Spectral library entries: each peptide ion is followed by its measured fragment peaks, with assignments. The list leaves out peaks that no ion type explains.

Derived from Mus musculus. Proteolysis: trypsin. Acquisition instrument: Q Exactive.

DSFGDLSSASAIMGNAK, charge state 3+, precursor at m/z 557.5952
120.081=16% Imm-F
303.113=9% int(MGN)
320.124=17% int(FGD)
372.188=8% y4-NH3
374.149=10% int(MGNA)
389.215=39% y4
520.255=100% y5
522.186=9% b5
633.340=53% y6
704.382=28% y7
791.406=48% y8
862.447=11% y9
949.479=10% y10
1018.504=8% y11-H2O
Posterior probability: 0.99